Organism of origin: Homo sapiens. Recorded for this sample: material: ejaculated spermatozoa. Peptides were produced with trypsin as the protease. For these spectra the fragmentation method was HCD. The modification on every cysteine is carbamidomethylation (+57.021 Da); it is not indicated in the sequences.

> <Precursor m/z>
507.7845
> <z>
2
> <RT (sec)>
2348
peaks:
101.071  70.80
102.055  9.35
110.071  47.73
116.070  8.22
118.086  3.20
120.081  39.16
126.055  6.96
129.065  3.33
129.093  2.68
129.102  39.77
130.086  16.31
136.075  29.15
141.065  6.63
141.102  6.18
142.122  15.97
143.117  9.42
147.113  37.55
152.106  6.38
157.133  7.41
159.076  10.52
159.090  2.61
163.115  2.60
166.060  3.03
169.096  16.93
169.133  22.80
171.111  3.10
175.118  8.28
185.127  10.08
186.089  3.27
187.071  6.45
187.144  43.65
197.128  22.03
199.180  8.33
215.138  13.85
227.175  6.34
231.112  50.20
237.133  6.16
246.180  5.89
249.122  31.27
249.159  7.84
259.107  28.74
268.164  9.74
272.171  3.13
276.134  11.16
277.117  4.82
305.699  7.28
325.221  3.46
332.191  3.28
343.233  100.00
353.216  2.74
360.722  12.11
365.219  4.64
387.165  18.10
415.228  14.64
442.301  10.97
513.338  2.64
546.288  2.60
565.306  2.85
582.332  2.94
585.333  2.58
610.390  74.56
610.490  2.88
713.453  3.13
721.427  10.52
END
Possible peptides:
* EFQPAVPVK | firm
Modified residues: none
Formula: C48H75N11O13
Theoretical neutral mass: 1013.5546 Da
Intensity explained: 62%
Bonds covered: 7 of 8
Organism: Homo sapiens
Measured neutral mass: 1013.554 Da
Residues whose order the peaks leave open: E1-F2
Fragment matches:
y1	147.113
y2	246.180
y3	343.233
y4	442.301
y5	513.338
y6	610.390
y6^2+	305.699
b2	277.117
y1-H2O	129.102
y1-NH3	130.086
y3-H2O	325.221
y7-NH3	721.427
b2-H2O	259.107
b3-H2O	387.165
a1	102.055
a2	249.122
internal PA-CO	141.102
internal AV-CO	143.117
internal PA	169.096
internal VP-CO	169.133
internal AV	171.111
internal VP	197.128
internal PAV	268.164
internal FQ	276.134
internal PAVP	365.219
Q immonium	101.071
F immonium	120.081